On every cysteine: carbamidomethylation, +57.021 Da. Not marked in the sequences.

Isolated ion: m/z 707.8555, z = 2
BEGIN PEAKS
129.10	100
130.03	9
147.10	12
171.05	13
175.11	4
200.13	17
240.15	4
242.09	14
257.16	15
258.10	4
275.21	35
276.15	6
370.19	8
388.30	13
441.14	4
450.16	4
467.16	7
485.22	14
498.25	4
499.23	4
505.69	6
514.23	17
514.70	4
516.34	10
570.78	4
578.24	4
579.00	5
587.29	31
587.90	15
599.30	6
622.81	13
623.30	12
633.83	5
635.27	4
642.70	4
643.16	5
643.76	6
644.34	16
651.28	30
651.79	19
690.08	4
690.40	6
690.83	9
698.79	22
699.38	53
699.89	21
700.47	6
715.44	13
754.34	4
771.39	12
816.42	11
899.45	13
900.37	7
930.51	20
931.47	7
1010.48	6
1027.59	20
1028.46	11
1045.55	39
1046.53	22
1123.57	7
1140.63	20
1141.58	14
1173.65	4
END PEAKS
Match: AGESELGATLPELQ
Confidence: fair, 80%
Close rivals: none found
Precursor neutral mass: 1413.696 Da
Fragment annotation: 129.10 b2 | 147.10 y1 | 240.15 b3-H2O | 242.09 y2-H2O | 258.10 b3 | 587.29 b6 | 599.30 y5 | 644.34 b7 | 698.79 parent-H2O++ | 715.44 b8 | 754.34 y7-NH3 | 771.39 y7 | 816.42 b9 | 1140.63 y11-NH3 | 1141.58 y11-NH3 isotope

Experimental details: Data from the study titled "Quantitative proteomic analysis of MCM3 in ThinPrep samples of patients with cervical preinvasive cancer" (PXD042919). The sample was taken from Homo sapiens. Pilot clinical proteomics study testing whether proteins measured in residual ThinPrep cervical cytology samples (notably MCM3 and EVPL) can discriminate women with no lesion (NILM), ASC-US and low-grade lesion or worse (≥LSIL). These runs are the label-free DDA shotgun analyses of individual patient ThinPrep samples, measured in monthly batches on two Orbitrap instruments; targeted PRM was used for quantification. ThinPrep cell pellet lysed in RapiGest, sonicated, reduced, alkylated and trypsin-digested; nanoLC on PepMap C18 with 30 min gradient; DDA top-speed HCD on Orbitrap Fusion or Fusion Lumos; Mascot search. Sample details: material: cervical cytology cells (ThinPrep liquid-based sample); method: Orbitrap Fusion Lumos, DDA. The protease here was trypsin. Expect fragment mass errors of up to 0.5 m/z.